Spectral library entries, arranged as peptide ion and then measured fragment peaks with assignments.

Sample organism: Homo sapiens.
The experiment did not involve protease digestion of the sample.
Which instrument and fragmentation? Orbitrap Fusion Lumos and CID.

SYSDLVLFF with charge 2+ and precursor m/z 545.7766
151.084 26
166.086 2 y1+
178.253 10
178.263 52
184.074 2
221.138 3
233.165 3
261.159 12
301.105 3
313.155 13 y2+
327.200 3
358.259 3
363.141 38
371.227 4
378.278 10
383.249 3
383.584 7
391.143 13
407.169 4
415.255 4
426.238 85 y3+
443.241 7
446.230 3
450.180 3
453.208 3
459.280 3
479.743 11
487.301 7
493.240 7
493.279 8
495.731 3
498.377 3
503.305 6
510.276 6
511.180 2
511.216 5
511.252 20
511.289 14
516.984 3
523.766 17
525.304 14 y4+
527.287 8
528.152 4
528.193 7
528.243 9
528.286 10
528.375 2
529.223 2
529.263 8
566.244 9 b5+
574.373 4
583.865 3
613.386 8
647.302 7 b6-H2O+
665.314 100 b6+
677.395 3
699.408 3
715.350 2
722.426 6
778.397 12 b7+
845.396 3
891.457 2
908.465 3
925.466 13 b8+
Chance of being right: 99%

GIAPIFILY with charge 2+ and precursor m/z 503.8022
133.086 5
151.066 6
151.081 20
151.090 17
151.104 4
165.055 10
177.112 23
178.259 28
182.081 35 y1+
217.095 4
221.084 8
221.138 15
227.175 8 int. IL
242.150 10 b3+
261.122 7
265.164 11
281.051 63
283.134 5
283.175 4
295.165 41 y2+
299.061 54
309.190 13
327.201 6
341.017 7
353.217 9
363.141 8
363.160 4
371.227 7
391.336 7
397.243 8
408.249 52 y3+
409.346 20
413.265 25
415.036 25
415.200 10
415.253 23
424.291 4 a5+
446.326 7
451.231 5
451.270 7
452.287 35 b5+
459.279 25
462.393 11
468.267 4
469.206 7
469.243 24
469.279 12
474.751 4
476.752 4
485.136 4
485.179 6
485.214 4
485.257 11
485.294 5
485.380 14
486.241 6
487.254 5
555.318 39 y4+
599.355 75 b6+
613.389 7
712.440 60 b7+
765.455 32 y6+
825.524 100 b8+
836.493 9 y7+
Chance of being right: 99%

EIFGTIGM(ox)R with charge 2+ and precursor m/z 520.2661
151.080 4
151.092 3
166.086 2
175.119 2 y1+
178.262 8
197.128 5
215.139 11 a2+
225.123 3 b2-H2O+
243.134 10 b2+
279.170 2
281.051 10
288.134 8 int. FGT-H2O
288.152 3 y5-H2O++
299.061 11
306.144 2 int. FGT
315.177 4 y3-CH4SO+
322.155 4 y2+
344.196 3
372.191 18 b3-H2O+
379.175 66 y3+
381.211 3
390.197 26
399.202 66 y7++
413.757 3
416.037 5
423.728 5
428.721 4
429.212 5 b4-H2O+
437.726 10
479.262 6
484.257 2
485.257 4
488.267 2 parent-CH4SO++
492.260 41 y4+
494.297 3
497.669 2
498.667 8
502.167 3
502.255 100
504.108 14
505.802 2
530.261 20 b5-H2O+
538.208 2
548.272 2 b5+
558.300 2
593.308 12 y5+
597.341 3
625.334 29
632.317 4 y6-H2O+
643.346 11 b6-H2O+
650.329 60 y6+
661.358 3 b6+
666.328 3
678.906 2
700.368 2 b7-H2O+
705.373 2
761.361 5
779.406 5
780.398 2
797.397 38 y7+
808.437 2
817.428 2
840.441 2
874.445 8
Chance of being right: 99%

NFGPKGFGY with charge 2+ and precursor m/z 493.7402
151.081 3
172.076 2
173.128 18
175.087 3
175.119 3
178.262 7
182.081 3 y1+
201.123 14
217.097 4
234.124 25 a2+
239.102 5 y2+
262.118 20 b2+
274.188 5
275.042 8
293.053 2
319.140 8 b3+
347.204 3
387.271 12
400.220 3
414.300 4
434.238 4
436.718 6 y8++
440.257 18
441.711 6
452.250 5
456.281 3
458.290 2
460.287 3
462.221 4
467.707 3
470.261 12
475.147 11
475.194 5
475.290 4
476.224 4
476.301 10
476.717 5
500.355 23
527.319 2
531.326 5
547.320 2
554.355 3
583.345 4
601.356 4
613.439 5
648.335 2
652.370 4
660.403 2
668.341 17 y6+
669.355 4
696.429 3
700.473 6
714.443 4
725.362 74 y7+
731.441 3
735.367 2
748.378 8 b7+
751.487 3
773.490 2
787.504 100
795.494 2
799.435 3
805.400 6 b8+
882.416 4
Chance of being right: 99%

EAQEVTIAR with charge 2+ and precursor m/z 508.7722
138.055 2
151.082 5
175.119 7 y1+
178.254 3
178.264 6
219.080 5
246.156 21 y2+
251.150 2
258.108 6 int. QE
270.108 2
289.162 4
311.135 17 b3-H2O+
334.085 3
334.107 12
341.206 3
341.707 5
357.176 4 int. QEV
359.240 20 y3+
388.230 6
396.086 3
399.727 7 y7-H2O++
408.732 10 y7++
411.223 5
422.209 2
435.732 2
440.177 38 b4-H2O+
458.189 2 b4+
458.739 2
460.288 100 y4+
476.258 5
478.246 9
484.323 3
486.244 2
488.215 5
490.763 10
491.256 21
511.251 5
521.235 2
530.316 4
539.246 39 b5-H2O+
557.256 6 b5+
559.357 25 y5+
586.294 9
587.297 11
622.282 5
628.283 4
640.294 13 b6-H2O+
658.304 2 b6+
659.346 3
664.376 2
680.350 2
681.405 18
682.407 32
688.399 20 y6+
727.357 3
730.384 4
735.367 15
753.376 4 b7-H2O+
767.405 10
796.431 10
797.434 26
815.427 6
816.460 4 y7+
824.417 5 b8-H2O+
Chance of being right: 99%